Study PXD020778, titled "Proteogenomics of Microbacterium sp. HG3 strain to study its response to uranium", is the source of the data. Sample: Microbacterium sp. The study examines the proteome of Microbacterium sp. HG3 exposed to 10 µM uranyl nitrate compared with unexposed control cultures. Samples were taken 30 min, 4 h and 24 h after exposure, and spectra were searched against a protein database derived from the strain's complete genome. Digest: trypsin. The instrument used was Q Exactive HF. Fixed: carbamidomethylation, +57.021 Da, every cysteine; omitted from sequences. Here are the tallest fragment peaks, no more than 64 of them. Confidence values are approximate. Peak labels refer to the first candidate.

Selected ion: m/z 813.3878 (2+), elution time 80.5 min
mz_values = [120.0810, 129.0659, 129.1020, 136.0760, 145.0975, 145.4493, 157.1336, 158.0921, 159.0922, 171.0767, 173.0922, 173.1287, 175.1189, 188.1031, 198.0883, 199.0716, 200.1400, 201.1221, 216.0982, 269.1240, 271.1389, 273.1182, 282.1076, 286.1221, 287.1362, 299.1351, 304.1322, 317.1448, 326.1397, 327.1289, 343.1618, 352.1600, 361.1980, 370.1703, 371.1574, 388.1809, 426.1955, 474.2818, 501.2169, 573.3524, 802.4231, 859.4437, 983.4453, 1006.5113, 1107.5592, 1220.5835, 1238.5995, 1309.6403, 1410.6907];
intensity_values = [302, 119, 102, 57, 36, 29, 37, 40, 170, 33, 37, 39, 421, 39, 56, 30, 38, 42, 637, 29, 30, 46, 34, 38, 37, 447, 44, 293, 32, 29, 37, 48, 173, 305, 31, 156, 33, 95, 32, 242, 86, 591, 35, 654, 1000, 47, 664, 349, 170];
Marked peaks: 175.1189 [y1], 361.1980 [y2], 474.2818 [y3], 573.3524 [y4], 802.4231 [y6], 859.4437 [y7], 1006.5113 [y8], 1107.5592 [y9], 1238.5995 [y10], 1309.6403 [y11], 1410.6907 [y12], 216.0982 [b2], 317.1448 [b3], 388.1809 [b4], 158.0921 [y1-NH3], 1220.5835 [y10-H2O], 198.0883 [b2-H2O], 199.0716 [b2-NH3], 299.1351 [b3-H2O], 370.1703 [b4-H2O], 371.1574 [b4-NH3], 501.2169 [b5-H2O], 188.1031 [a2], 145.0975 [internal-TA-CO], 173.0922 [internal-TA], 269.1240 [internal-NTA-H2O], 286.1221 [internal-TAM-H2O], 287.1362 [internal-NTA], 304.1322 [internal-TAM], 120.0810 [imm. F], 159.0922 [imm. W]
Call: TNTAMTFGNDVLWR, probability 99%
Mods: none | Calculated mass: 1624.7668 Da | Error: -3.5 ppm | Measured neutral mass: 1624.761 Da | Stretches of unproven order: T1-N2, N9-D10